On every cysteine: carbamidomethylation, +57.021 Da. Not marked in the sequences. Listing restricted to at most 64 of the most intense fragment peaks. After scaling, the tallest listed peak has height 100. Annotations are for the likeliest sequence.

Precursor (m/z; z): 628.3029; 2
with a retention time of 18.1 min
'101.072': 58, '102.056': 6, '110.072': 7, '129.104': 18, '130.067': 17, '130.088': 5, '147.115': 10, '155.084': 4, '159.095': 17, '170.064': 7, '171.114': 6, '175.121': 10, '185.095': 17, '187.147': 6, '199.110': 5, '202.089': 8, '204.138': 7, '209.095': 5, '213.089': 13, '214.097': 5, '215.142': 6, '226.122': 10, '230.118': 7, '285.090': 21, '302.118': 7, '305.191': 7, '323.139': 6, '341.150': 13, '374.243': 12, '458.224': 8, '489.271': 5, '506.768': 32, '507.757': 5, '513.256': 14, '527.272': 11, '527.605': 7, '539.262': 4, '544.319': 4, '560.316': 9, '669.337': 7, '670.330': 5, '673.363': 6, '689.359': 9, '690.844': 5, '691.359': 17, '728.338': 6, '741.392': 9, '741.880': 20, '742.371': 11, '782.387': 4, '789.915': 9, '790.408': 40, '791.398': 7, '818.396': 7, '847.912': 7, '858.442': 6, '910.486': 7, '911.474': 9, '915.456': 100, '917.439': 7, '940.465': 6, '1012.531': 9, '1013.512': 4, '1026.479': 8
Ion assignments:
147.115,y_1 +K
374.243,y_4 +GGL
489.271,y_5 +D
560.316,y_6 +A
689.359,y_7 +E
818.396,y_8 +E
915.456,y_9 +P
458.224,y_9++
213.089,b_2 +DP
341.150,b_3 +Q
129.104,y_1-H2O
130.088,y_1-NH3
1026.479,y_10-NH3
513.256,y_10-H2O++
323.139,b_3-H2O
185.095,a_2
101.072,immonium Q
102.056,immonium E
Leading candidate: DPQPEEADGGLK
Chance of being right: 99%
Alternatives: nothing close
Mods: none
Chemical formula: C52H82N14O22
Precursor mass error: +14.7 ppm
Backbone bonds with an ion: 8 of 11
Species: Homo sapiens
Cleavage: one end was not made by the enzyme
Residues the ladder does not order: D1-P2, G9-L11

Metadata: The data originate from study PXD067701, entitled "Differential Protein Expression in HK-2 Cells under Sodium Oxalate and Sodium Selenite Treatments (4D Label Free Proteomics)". The sample was prepared from Homo sapiens. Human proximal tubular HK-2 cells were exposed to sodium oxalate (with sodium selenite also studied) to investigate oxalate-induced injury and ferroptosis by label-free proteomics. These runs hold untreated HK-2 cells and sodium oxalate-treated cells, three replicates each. The sample: strain: HK-2; material: cells; treatment: sodium oxalate. Digestion: trypsin. MS instrument: Q Exactive | fragmentation: HCD.